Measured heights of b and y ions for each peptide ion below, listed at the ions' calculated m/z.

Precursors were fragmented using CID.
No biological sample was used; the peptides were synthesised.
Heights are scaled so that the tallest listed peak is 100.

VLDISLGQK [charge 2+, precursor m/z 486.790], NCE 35
213.160, 41 = b2
328.187, 23 = b3
332.193, 10 = y3
380.714, 2 = y7++
437.256, 5 = y8++
441.271, 10 = b4
445.277, 8 = y4
528.303, 4 = b5
532.309, 34 = y5
641.387, 5 = b6
645.393, 24 = y6
698.408, 1 = b7
760.420, 100 = y7
826.467, 4 = b8
873.504, 10 = y8

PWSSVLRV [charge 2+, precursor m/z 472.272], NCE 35
274.187, 5 = y2
284.139, 47 = b2
371.171, 9 = b3
387.271, 11 = y3
413.732, 20 = b7++
423.745, 3 = y7++
458.203, 2 = b4
486.340, 4 = y4
557.272, 3 = b5
573.372, 14 = y5
660.404, 100 = y6
670.356, 2 = b6
826.457, 1 = b7
846.483, 12 = y7

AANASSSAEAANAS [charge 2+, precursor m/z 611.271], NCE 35
257.124, 10 = b3
291.130, 29 = y3
328.162, 19 = b4
362.167, 12 = y4
415.194, 17 = b5
433.204, 31 = y5
502.226, 12 = b6
562.247, 29 = y6
589.258, 10 = b7
633.284, 12 = y7
660.295, 17 = b8
720.316, 17 = y8
789.337, 57 = b9
807.348, 17 = y9
860.374, 40 = b10
894.380, 14 = y10
931.412, 100 = b11
965.417, 5 = y11
1045.454, 24 = b12
1116.492, 2 = b13

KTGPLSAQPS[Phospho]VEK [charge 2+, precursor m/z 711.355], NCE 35
230.150, 13 = b2
276.155, 11 = y2
287.171, 1 = b3
328.192, 1 = b7++
375.224, 4 = y3
384.224, 6 = b4
392.222, 2 = b8++
463.205, 3 = y8++
497.308, 13 = b5
519.747, 13 = y9++
542.222, 10 = y4
568.273, 9 = y10++
573.781, 2 = b11++
584.340, 5 = b6
596.784, 18 = y11++
638.303, 13 = b12++
639.275, 82 = y5
647.308, 31 = y12++
655.377, 25 = b7
767.333, 6 = y6
783.436, 100 = b8
838.371, 11 = y7
880.489, 2 = b9
925.403, 12 = y8
1038.487, 6 = y9
1047.487, 1 = b10
1135.539, 5 = y10
1146.555, 12 = b11
1192.561, 11 = y11
1275.598, 11 = b12
1293.609, 14 = y12

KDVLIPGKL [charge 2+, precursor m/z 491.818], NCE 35
244.129, 8 = b2
260.197, 4 = y2
317.218, 3 = y3
343.198, 6 = b3
414.271, 100 = y4
426.271, 12 = b8++
427.771, 2 = y8++
456.282, 12 = b4
527.355, 15 = y5
569.366, 90 = b5
640.439, 7 = y6
666.419, 3 = b6
723.440, 9 = b7
739.508, 11 = y7
851.535, 11 = b8
854.535, 27 = y8